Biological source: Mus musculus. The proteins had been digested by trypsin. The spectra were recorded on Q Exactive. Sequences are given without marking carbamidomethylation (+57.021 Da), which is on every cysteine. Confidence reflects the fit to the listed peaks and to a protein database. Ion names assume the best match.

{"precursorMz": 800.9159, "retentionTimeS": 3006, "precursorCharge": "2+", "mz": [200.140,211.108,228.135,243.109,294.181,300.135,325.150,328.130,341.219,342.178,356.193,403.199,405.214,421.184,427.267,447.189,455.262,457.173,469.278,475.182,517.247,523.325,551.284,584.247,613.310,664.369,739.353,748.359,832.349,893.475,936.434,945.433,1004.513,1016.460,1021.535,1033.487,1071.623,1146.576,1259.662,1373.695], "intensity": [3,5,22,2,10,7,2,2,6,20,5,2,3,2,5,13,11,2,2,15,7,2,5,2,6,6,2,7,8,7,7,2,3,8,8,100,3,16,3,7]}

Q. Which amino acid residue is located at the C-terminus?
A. The residue is arginine (R).

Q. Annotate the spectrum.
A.
* 200.140 = a2
* 211.108 = b2-NH3
* 228.135 = b2
* 243.109 = internal QN
* 325.150 = b3-NH3
* 341.219 = internal NLL
* 342.178 = b3
* 356.193 = internal QNL
* 421.184 = internal PGHE
* 427.267 = a4
* 455.262 = b4
* 469.278 = internal QNLL
* 517.247 = y8²⁺
* 584.247 = internal PGHEY
* 613.310 = y4
* 936.434 = y7
* 1016.460 = y8-NH3
* 1033.487 = y8
* 1146.576 = y9
* 1259.662 = y10
* 1373.695 = y11

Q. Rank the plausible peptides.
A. VQNLLPGHEYQFR
Match confidence: 99%

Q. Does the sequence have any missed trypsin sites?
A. Missed sites: 0.

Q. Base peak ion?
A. mz=1033.487; ion=y8; description=the last 8 residues (PGHEYQFR), charge 1+